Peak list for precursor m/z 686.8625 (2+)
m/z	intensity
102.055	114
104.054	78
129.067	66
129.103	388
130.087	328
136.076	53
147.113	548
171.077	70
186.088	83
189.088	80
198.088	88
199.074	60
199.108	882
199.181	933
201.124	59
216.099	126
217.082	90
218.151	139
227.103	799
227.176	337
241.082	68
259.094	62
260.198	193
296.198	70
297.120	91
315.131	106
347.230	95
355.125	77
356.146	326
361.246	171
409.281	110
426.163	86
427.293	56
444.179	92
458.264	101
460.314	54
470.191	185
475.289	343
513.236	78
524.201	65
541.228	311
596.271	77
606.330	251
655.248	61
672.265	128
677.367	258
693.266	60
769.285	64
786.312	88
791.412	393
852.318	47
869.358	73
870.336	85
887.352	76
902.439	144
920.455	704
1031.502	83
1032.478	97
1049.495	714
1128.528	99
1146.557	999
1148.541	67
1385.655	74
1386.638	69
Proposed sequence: ILPEENAMNTLK (almost certain, 99%)
Modifications: none
Calculated mass: 1371.7068 Da
Precursor error: +2.7 ppm
Share of listed intensity explained: 81%
Ion assignments:
imm(E)	102.055
imm(M)	104.054
y1-H2O	129.103
y1-NH3	130.087
y1	147.113
int NA	186.088
int NT-H2O	198.088
int PE-CO	199.108
a2	199.181
int NT	216.099
int PE	227.103
b2	227.176
int EE-H2O	241.082
int EE	259.094
y2	260.198
int ENA-H2O	297.120
int ENA	315.131
int PEE	356.146
y3	361.246
y4-NH3	458.264
int PEEN	470.191
y4	475.289
int PEENA	541.228
y5	606.330
int PEENAM	672.265
y6	677.367
y7	791.412
y8-H2O	902.439
y8	920.455
y9-NH3	1032.478
y9	1049.495
y10	1146.557

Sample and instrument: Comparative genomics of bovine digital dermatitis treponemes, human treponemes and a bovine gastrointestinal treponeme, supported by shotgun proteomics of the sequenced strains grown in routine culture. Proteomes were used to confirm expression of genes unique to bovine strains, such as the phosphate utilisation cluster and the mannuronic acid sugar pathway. Sample details: material: cell pellet. Peptides were generated by digestion with trypsin. Instrument = Q Exactive.